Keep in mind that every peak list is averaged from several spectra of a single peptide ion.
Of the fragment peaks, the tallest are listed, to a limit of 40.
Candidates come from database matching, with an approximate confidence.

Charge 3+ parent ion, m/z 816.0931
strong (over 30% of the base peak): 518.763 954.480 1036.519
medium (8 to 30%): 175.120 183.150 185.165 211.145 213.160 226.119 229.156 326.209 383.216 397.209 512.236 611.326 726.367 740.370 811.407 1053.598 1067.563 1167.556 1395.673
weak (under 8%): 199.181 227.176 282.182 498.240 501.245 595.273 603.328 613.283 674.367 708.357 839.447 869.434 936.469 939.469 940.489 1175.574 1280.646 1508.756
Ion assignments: 1036.52 -> y(9); 518.76 -> y(9)++; 185.17 -> a(2); 811.41 -> y(7); 226.12 -> int. PQ; 383.22 -> y(3); 1167.56 -> y(10); 183.15 -> int. PL-CO; 740.37 -> y(6); 175.12 -> y(1); 213.16 -> b(2); 397.21 -> int. PLAD; 512.24 -> int. PLADD; 211.15 -> int. PL; 611.33 -> y(5); 1395.67 -> y(12); 939.47 -> y(8); 613.28 -> int. PLADDT; 498.24 -> y(4); 1508.76 -> y(13); 1280.65 -> y(11); 227.18 -> int. IL; 282.18 -> int. PLA; 199.18 -> int. IL-CO
Call: IVPLADDTILDLMPQAEIDAHR (99%)
Modified residues: none

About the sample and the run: The sample was prepared from Escherichia coli. Fragmentation = HCD.